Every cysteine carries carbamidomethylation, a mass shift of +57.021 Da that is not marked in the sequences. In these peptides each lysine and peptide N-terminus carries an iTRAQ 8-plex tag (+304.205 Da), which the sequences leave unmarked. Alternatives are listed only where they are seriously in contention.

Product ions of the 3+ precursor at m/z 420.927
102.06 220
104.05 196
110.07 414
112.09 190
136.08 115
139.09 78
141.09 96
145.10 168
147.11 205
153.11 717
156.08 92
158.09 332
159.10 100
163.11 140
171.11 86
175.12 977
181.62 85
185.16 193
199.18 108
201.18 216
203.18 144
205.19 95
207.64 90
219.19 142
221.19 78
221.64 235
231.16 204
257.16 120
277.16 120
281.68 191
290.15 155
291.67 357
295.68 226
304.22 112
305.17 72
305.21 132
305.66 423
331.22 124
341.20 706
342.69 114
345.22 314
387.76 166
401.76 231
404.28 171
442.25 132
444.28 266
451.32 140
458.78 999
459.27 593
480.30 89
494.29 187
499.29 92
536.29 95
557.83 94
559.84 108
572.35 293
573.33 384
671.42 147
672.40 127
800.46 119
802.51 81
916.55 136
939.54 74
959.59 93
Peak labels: y1 = 175.12 | y4 = 459.27 | y5 = 572.35 | y6 = 671.42 | y7 = 800.46 | b1^2+ = 231.16 | b2^2+ = 295.68 | b3^2+ = 345.22 | b4 = 802.51 | b4^2+ = 401.76 | b5 = 916.55 | b5^2+ = 458.78 | b6^2+ = 494.29 | y1-17 = 158.09 | y2-17 = 257.16 | y4-17 = 442.25 | b2-17 = 573.33 | b3-17 = 672.40 | int AV = 171.11 | Imm-E = 102.06 | Imm-R-17 = 112.09 | cleaved tag = 305.21
Sequence: REVINAVR
Probability correct: 0.99
PTMs: only the fixed ones | Formula: C47[13C]7H97N18[15N]O15 | Monoisotopic mass: 1259.7617 Da | Intensity explained: 45% | Bond coverage: 7 of 7 | Neutral mass: 1259.759 Da | Order not shown by the fragments: none

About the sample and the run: The sample was sourced from Capra hircus. Conditions of this sample: strain: Anhui white goat; material: ovary; itraq mix: prepubertal and pubertal ovaries. Peptides were produced with trypsin as the protease. Spectra from Q Exactive HF.